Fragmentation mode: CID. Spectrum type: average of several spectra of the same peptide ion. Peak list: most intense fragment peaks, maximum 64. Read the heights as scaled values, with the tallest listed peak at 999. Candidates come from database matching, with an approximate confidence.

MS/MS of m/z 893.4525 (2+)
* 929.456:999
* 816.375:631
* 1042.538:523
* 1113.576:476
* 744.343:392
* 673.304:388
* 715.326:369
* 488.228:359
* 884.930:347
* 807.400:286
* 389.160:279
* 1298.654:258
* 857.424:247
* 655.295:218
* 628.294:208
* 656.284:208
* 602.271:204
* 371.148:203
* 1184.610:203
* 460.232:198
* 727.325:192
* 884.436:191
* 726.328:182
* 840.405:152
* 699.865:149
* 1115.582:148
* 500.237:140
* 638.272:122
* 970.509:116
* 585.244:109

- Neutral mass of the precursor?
  In daltons, 1784.890, from (m/z − 1.00728) × 2.

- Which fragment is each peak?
  - 500.237: y_4+
- 628.294: y_5+ +Q
- 715.326: y_6+ +S
- 816.375: y_7+ +T
- 929.456: y_8+ +L
- 1042.538: y_9+ +I
- 1113.576: y_10+ +A
- 1184.610: y_11+ +A
- 1298.654: y_12+ +N
- 807.400: y_15++ +SEV
- 389.160: b_4+
- 488.228: b_5+ +V
- 602.271: b_6+ +N
- 673.304: b_7+ +A
- 744.343: b_8+ +A
- 857.424: b_9+ +I
- 970.509: b_10+ +L
- 371.148: b_4-H2O+
- 585.244: b_6-NH3+
- 655.295: b_7-H2O+
- 656.284: b_7-NH3+
- 726.328: b_8-H2O+
- 840.405: b_9-NH3+
- 460.232: a_5+
- 884.436: prec-H2O++
- 884.930: prec-NH3++

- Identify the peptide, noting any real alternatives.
    TASEVNAAILTSQSHEK	99%

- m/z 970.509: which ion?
  The peak at m/z 970.509 is assigned to b_10+, which represents the first 10 residues (TASEVNAAIL), charge 1+.

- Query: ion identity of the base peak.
  The annotation at m/z 929.456 is y_8+, which stands for the last 8 residues (LTSQSHEK), charge 1+.

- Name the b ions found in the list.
  b4, b5, b6, b7, b8, b9 and b10.